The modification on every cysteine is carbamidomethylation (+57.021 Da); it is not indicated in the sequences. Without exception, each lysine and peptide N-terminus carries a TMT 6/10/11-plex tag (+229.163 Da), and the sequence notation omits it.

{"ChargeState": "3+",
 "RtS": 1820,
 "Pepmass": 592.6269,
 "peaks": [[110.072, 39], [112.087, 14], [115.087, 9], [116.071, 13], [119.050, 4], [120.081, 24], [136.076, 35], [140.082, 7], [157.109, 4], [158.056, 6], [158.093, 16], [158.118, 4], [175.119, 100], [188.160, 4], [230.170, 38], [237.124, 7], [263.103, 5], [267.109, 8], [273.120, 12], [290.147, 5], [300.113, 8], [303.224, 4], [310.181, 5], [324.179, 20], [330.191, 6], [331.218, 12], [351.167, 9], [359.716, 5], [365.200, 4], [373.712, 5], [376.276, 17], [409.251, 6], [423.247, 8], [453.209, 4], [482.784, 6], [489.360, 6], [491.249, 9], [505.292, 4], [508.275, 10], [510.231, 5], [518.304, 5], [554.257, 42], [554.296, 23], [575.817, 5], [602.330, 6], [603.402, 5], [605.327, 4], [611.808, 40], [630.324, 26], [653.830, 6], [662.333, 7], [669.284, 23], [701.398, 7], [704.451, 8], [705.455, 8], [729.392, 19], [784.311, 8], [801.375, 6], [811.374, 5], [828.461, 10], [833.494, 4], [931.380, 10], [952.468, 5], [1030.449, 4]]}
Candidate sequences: {"TCRVVFDDTYDR": 0.99}
Formula: C73[13C]4H119N20[15N]O25S | Theoretical neutral mass: 1774.8511 Da | Matched intensity: 68% | Backbone bonds with an ion: 11 of 11 | From protein: Carbonic anhydrase 3 (Ca3, P16015) | Protein positions: 65-76 | Precursor neutral mass: 1774.859 Da | Residues whose order the peaks leave open: none
Peak identities: y1+ 175.119 | y2+ 290.147 | y3+ 453.209 | y4+ 554.257 | y5+ 669.284 | y6+ 784.311 | y7+ 931.380 | y8+ 1030.449 | b1+ 331.218 | b2+ 491.249 | b3++ 324.179 | b4++ 373.712 | b5++ 423.247 | b7++ 554.296 | b8++ 611.808 | b9++ 662.333 | b11++ 801.375 | y1-H2O+ 157.109 | y1-NH3+ 158.093 | y2-NH3+ 273.120 | b3-NH3+ 630.324 | b4-NH3+ 729.392 | b4-NH3++ 365.200 | b5-NH3+ 828.461 | a1+ 303.224 | internal FD 263.103 | imm. R-NH3 112.087 | imm. F 120.081 | imm. Y 136.076 | tag ion 230.170

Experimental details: This one is from Mus musculus. Sample details: strain: C57BL/6 background; material: tibialis anterior muscle; health: mixed: healthy and Duchenne muscular dystrophy models; time: 80 weeks of age; multiplexed genotypes: wild type, mdx, mdx52 (3 mice each); fraction: IEF fraction 48. Enzymatic digestion was performed using trypsin. The spectra come from Q Exactive, and fragmentation was by HCD.